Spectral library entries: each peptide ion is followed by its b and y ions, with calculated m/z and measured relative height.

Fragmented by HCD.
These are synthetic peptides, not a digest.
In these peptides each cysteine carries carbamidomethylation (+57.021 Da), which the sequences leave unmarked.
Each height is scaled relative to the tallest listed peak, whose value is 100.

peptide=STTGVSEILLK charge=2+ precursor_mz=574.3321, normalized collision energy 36
147.113	37.9% = y1
189.087	44.7% = b2
260.197	44.4% = y2
347.156	7.4% = b4
373.281	40.2% = y3
401.258	2.3% = y7^2
446.225	3.9% = b5
480.292	0.8% = y9^2
486.365	24.5% = y4
615.408	12.9% = y5
662.299	0.9% = b7
702.440	100.0% = y6
801.508	24.9% = y7
858.529	62.6% = y8
959.577	43.6% = y9

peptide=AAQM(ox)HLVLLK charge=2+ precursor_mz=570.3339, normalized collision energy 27
143.081	25.1% = b2
147.113	100.0% = y1
260.197	67.1% = y2
271.140	27.6% = b3
334.663	1.6% = b6^2
361.750	6.4% = y6^2
373.281	60.5% = y3
384.197	8.2% = b7^2
418.175	15.1% = b4
435.267	7.6% = y7^2
440.739	14.4% = b8^2
472.349	34.6% = y4
499.297	48.3% = y8^2
534.815	85.3% = y9^2
555.234	16.6% = b5
585.433	29.3% = y5
668.318	39.7% = b6
722.492	57.6% = y6
767.387	71.9% = b7
869.528	49.8% = y7
880.471	95.3% = b8
993.555	57.0% = b9
997.586	18.3% = y8

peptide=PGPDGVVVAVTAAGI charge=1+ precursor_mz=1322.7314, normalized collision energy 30
367.161	42.7% = b4
424.183	16.8% = b5
523.251	84.7% = b6
622.320	100.0% = b7
721.388	78.0% = b8
792.425	87.6% = b9
891.493	54.2% = b10
992.541	22.4% = b11
1063.578	14.7% = b12
1134.615	14.0% = b13
1191.637	6.4% = b14

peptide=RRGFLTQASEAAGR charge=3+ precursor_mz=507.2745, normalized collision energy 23
157.108	12.5% = b2^2
175.119	28.6% = y1
185.619	8.1% = b3^2
232.140	8.3% = y2
303.178	11.8% = y3
366.219	18.6% = b6^2
374.215	64.7% = y4
430.248	48.9% = b7^2
465.767	53.1% = b8^2
502.262	100.0% = y10^2
503.257	27.2% = y5
509.283	16.7% = b9^2
573.804	87.2% = b10^2
590.289	64.3% = y6
609.323	33.1% = b11^2
644.841	40.0% = b12^2
661.326	45.8% = y7
673.352	50.9% = b13^2
682.357	21.1% = y13^2
789.385	12.8% = y8

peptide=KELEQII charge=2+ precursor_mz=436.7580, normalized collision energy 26
132.102	77.1% = y1
245.186	18.0% = y2
250.639	1.7% = b4^2
258.145	2.5% = b2
314.669	19.0% = b5^2
371.229	6.2% = b3
373.245	1.4% = y3
500.271	17.3% = b4
628.330	100.0% = b5
741.414	81.7% = b6

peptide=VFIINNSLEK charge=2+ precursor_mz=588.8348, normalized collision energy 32
147.113	5.9% = y1
247.144	86.1% = b2
276.155	5.3% = y2
360.228	13.4% = b3
389.239	4.8% = y3
409.224	1.5% = y7^2
465.766	0.8% = y8^2
476.271	9.5% = y4
539.301	1.7% = y9^2
590.314	14.4% = y5
704.357	60.3% = y6
817.441	89.0% = y7
930.525	100.0% = y8
1077.594	17.2% = y9

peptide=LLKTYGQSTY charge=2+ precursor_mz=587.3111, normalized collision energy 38
182.081	100.0% = y1
227.175	18.6% = b2
283.129	36.9% = y2
355.270	6.1% = b3
370.161	3.1% = y3
456.318	19.6% = b4
619.381	5.3% = b5
676.403	5.6% = b6
718.304	2.3% = y6
804.461	8.3% = b7
891.493	5.5% = b8
947.447	18.2% = y8
1060.531	4.1% = y9

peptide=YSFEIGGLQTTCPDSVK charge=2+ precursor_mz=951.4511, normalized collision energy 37
147.113	11.7% = y1
246.181	5.9% = y2
251.103	25.9% = b2
333.213	23.7% = y3
398.171	9.3% = b3
448.240	10.3% = y4
527.214	13.6% = b4
545.293	100.0% = y5
705.324	35.2% = y6
806.371	20.9% = y7
907.419	27.6% = y8
1035.478	11.1% = y9
1148.562	3.8% = y10
1205.583	9.1% = y11
1262.604	33.6% = y12
1375.689	8.1% = y13
1504.731	1.7% = y14

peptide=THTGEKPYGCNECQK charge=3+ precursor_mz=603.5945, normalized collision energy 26
147.113	2.7% = y1
239.114	46.1% = b2
340.162	7.3% = b3
376.190	0.7% = b7^2
419.663	0.6% = y6^2
435.202	1.1% = y3
457.722	2.5% = b8^2
486.233	0.9% = b9^2
526.226	1.2% = b5
564.245	8.0% = y4
578.232	8.8% = y9^2
642.279	4.7% = y10^2
654.321	2.0% = b6
678.288	0.8% = y5
687.791	3.0% = b12^2
735.311	22.5% = y12^2
767.806	2.6% = b13^2
785.835	100.0% = y13^2
831.835	2.4% = b14^2
838.318	2.2% = y6
895.340	4.8% = y7
1058.403	2.6% = y8
1155.456	9.0% = y9

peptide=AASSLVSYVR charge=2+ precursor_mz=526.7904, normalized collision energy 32
143.081	30.6% = b2
175.119	8.6% = y1
230.114	7.8% = b3
274.187	3.4% = y2
312.179	0.6% = y5^2
317.146	2.6% = b4
368.721	1.3% = y6^2
430.230	3.9% = b5
437.251	10.6% = y3
491.272	0.2% = y9^2
524.283	74.5% = y4
529.298	0.7% = b6
616.330	0.2% = b7
623.351	100.0% = y5
736.435	31.3% = y6
823.467	29.0% = y7
910.499	49.5% = y8
981.536	2.9% = y9

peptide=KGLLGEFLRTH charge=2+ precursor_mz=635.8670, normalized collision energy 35
156.077	34.9% = y1
186.124	11.7% = b2
257.124	8.6% = y2
299.208	27.6% = b3
337.193	0.7% = y5^2
412.292	23.6% = b4
413.226	7.9% = y3
430.225	2.9% = y7^2
469.313	2.9% = b5
486.767	5.2% = y8^2
507.808	4.3% = b9^2
526.310	8.8% = y4
543.309	4.1% = y9^2
558.332	3.8% = b10^2
571.819	6.1% = y10^2
598.356	5.1% = b6
673.378	24.4% = y5
745.424	2.7% = b7
802.421	12.8% = y6
858.508	2.1% = b8
859.442	100.0% = y7
972.526	48.8% = y8
1014.609	2.5% = b9
1085.610	11.0% = y9
1115.657	1.6% = b10
1142.632	42.9% = y10